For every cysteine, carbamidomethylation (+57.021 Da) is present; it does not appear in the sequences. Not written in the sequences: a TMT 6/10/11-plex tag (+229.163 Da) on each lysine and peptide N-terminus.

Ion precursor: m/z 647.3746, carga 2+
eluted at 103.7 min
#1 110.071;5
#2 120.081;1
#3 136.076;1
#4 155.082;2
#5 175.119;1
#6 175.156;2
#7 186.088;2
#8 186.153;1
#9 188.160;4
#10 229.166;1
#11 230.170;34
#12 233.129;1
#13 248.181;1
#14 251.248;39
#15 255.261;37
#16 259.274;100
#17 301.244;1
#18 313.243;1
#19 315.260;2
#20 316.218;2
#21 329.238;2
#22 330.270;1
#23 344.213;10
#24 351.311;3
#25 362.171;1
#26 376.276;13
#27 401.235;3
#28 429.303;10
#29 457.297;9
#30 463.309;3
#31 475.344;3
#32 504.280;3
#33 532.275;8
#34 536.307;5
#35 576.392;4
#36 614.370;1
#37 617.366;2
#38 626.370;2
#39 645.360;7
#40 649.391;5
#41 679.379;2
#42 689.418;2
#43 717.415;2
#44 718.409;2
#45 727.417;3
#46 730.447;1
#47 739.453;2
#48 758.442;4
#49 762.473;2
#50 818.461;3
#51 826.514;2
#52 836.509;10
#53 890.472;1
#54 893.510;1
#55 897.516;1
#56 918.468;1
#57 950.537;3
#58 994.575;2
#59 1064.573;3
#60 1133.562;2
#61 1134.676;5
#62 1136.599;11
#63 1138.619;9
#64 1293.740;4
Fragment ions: 376.276 y1 +K; 536.307 y2 +C; 649.391 y3 +L; 762.473 y4 +L; 893.510 y5 +M; 950.537 y6 +G; 344.213 b1 +N; 401.235 b2 +G; 532.275 b3 +M; 645.360 b4 +L; 758.442 b5 +L; 918.468 b6 +C; 316.218 a1; 504.280 a3; 617.366 a4; 730.447 a5; 1293.740 precursor; 230.170 tag ion
Peptide matches: {"NGMLLCK": "very strong, 99%"}
Mods: only the fixed ones | Molecular formula: C50[13C]8H102N12[15N]2O14S2 | Calculated mass: 1292.7350 Da | Bond coverage: 6 of 6 | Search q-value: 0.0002 | From protein: Transgelin (MGAL_10B074503, A0A8B6CWL2) | Residues whose order the peaks leave open: none

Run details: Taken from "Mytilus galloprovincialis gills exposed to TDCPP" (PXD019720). Source organism: Mytilus galloprovincialis. Sample details: run type: fraction series; material: gills; mixed conditions: control, solvent control (acetone) and TDCPP 10 µg/L at 7 and 28 days; extract: high pH reversed-phase peptide fraction; fraction: fraction 7. Digested with trypsin. The peptides were measured on LTQ Orbitrap Elite.